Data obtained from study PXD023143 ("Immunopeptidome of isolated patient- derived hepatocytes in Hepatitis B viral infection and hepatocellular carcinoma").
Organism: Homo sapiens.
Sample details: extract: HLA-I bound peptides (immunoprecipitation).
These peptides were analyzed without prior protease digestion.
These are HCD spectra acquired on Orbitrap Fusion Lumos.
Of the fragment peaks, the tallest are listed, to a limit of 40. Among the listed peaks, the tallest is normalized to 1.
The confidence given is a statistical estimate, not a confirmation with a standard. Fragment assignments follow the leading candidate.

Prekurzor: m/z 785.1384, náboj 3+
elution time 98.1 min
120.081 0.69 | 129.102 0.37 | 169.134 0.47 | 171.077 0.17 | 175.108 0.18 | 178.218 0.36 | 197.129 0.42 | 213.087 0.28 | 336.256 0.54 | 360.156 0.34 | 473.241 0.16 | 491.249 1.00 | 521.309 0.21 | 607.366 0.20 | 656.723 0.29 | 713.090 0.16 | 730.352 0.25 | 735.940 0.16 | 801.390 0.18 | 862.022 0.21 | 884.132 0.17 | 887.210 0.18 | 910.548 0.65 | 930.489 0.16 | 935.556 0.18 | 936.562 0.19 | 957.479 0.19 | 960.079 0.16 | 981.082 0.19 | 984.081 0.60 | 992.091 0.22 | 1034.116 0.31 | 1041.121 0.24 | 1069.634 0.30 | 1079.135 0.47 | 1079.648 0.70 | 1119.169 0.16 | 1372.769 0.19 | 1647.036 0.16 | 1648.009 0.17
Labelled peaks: y2+ = 175.108, y18++ = 981.082, y20++ = 1079.135, b2+ = 197.129, b5+ = 521.309, b15+ = 1648.009, b18++ = 960.079, a2+ = 169.134, immonium F = 120.081
Peptide matches:
1. VPPVQVSPLIKLGRYSALFLGV (90%)
PTMs: none
Calculated monoisotopic mass: 2352.3933 Da
Backbone bonds with an ion: 6 of 21
Protein match: ATP synthase F(0) complex subunit e, mitochondrial (ATP5ME, P56385)
Protein's organism: Homo sapiens
Stretches of unproven order: V1-P2, P3-V4, V6-Y15, S16-L18, F19-L20, G21-V22